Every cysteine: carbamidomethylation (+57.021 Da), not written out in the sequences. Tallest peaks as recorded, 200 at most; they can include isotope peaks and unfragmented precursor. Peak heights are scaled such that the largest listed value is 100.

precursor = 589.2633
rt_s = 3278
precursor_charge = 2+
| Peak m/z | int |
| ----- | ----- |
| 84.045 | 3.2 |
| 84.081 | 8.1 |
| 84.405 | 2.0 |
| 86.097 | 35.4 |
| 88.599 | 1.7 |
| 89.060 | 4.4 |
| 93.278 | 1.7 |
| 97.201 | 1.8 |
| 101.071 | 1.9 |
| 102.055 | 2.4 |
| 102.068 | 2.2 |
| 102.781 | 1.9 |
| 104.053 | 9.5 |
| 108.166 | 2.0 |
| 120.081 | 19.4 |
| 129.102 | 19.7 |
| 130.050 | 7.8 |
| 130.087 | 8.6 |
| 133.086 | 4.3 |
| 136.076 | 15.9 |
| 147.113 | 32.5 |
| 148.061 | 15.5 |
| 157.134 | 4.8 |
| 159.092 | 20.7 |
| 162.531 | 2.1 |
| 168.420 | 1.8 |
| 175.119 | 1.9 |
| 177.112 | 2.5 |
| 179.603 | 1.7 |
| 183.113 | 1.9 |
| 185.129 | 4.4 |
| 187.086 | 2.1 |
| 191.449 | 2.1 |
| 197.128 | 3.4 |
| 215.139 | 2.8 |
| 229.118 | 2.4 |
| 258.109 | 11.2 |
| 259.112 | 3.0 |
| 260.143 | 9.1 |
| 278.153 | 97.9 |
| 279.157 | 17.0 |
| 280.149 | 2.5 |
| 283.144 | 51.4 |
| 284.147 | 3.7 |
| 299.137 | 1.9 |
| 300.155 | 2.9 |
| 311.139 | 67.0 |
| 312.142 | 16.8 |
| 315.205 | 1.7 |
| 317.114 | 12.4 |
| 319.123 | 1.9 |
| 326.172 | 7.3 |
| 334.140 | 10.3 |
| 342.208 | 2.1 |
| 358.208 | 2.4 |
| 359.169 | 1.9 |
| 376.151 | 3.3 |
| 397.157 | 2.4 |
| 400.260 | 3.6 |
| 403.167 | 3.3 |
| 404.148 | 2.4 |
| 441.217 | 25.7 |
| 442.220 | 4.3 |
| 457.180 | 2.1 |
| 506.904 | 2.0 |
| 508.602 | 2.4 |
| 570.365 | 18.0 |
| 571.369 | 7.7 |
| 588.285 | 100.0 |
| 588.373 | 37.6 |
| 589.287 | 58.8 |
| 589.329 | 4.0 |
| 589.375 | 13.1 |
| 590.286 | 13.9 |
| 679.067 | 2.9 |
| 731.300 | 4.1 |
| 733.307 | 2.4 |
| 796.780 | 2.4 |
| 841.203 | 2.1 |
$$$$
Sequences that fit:
- AGELACEIWE, probability 0.90
Modifications: only the fixed ones | Formula: C51H76N12O18S | Error: -0.1 ppm | Bonds covered: 4 of 9 | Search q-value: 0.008 | Protein match: Acetolactate synthase (ilvB, P73918) | Location: 541-550 | Organism: Synechocystis sp. | Precursor neutral mass: 1176.512 Da | Order not fixed by the main ion series: A1-E3, L4-E7
Ions assigned:
imm E-H2O 84.045
imm L/I 86.097
a2 101.071
imm E 102.055
y1-H2O 130.050
y1 148.061
imm W 159.092
b3 258.109
b3+i 259.112
y2 334.140
b7 731.300

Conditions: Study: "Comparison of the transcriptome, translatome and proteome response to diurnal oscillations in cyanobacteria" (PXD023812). Source species: Synechocystis sp. PCC 6803 substr. GT-I. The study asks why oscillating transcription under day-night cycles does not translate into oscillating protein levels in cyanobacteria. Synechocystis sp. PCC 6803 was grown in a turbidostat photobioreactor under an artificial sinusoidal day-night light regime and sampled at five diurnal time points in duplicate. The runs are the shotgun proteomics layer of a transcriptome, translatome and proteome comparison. Experimental condition: strain: PCC 6803 substrain GT-I; material: cells; medium: BG-11; setting: turbidostat photobioreactor, artificial day-night light regime, 7% CO2. Proteolysis was carried out with trypsin. These are HCD spectra acquired on Q Exactive HF.